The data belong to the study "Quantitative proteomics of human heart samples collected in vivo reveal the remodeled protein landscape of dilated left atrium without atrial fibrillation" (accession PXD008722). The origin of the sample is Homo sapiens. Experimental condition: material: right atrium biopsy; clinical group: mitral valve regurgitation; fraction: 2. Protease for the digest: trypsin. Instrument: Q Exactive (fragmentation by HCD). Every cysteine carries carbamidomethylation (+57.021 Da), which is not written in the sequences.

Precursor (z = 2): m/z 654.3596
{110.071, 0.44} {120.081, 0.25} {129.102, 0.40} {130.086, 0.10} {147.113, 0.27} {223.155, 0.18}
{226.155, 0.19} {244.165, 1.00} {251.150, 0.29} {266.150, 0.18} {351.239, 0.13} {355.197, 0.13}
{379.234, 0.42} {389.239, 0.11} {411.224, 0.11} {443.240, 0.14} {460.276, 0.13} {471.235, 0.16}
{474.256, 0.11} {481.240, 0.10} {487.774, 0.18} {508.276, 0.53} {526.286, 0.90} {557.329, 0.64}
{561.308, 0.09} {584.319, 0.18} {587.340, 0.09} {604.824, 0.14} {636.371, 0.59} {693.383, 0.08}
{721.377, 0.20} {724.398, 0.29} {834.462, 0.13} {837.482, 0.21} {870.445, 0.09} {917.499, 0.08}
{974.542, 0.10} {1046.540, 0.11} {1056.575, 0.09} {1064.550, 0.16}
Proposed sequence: VSFHLHITEPK [0.99]
Modified residues: none
Elemental formula: C61H94N16O16
Monoisotopic mass: 1306.7034 Da
Error: +1.0 ppm
Bond coverage: 9 of 10
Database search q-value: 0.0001
Protein's organism: Homo sapiens
Neutral mass: 1306.705 Da
Order taken from the database: T8-E9
Fragment assignments:
{110.071, 0.44}[imm. H] {120.081, 0.25}[imm. F] {129.102, 0.40}[y1-H2O] {130.086, 0.10}[y1-NH3] {147.113, 0.27}[y1] {223.155, 0.18}[HL-CO internal]
{226.155, 0.19}[y2-H2O] {244.165, 1.00}[y2] {251.150, 0.29}[HL internal] {266.150, 0.18}[none] {351.239, 0.13}[none] {355.197, 0.13}[y3-H2O]
{379.234, 0.42}[none] {389.239, 0.11}[none] {411.224, 0.11}[none] {443.240, 0.14}[a4] {460.276, 0.13}[none] {471.235, 0.16}[b4]
{474.256, 0.11}[y4] {481.240, 0.10}[HITE internal] {487.774, 0.18}[y8^2+] {508.276, 0.53}[none] {526.286, 0.90}[none] {557.329, 0.64}[none]
{561.308, 0.09}[y9^2+] {584.319, 0.18}[b5] {587.340, 0.09}[y5] {604.824, 0.14}[y10^2+] {636.371, 0.59}[none] {693.383, 0.08}[a6]
{721.377, 0.20}[b6] {724.398, 0.29}[y6] {834.462, 0.13}[b7] {837.482, 0.21}[y7] {870.445, 0.09}[none] {917.499, 0.08}[b8-H2O]
{974.542, 0.10}[y8] {1046.540, 0.11}[b9-H2O] {1056.575, 0.09}[none] {1064.550, 0.16}[b9]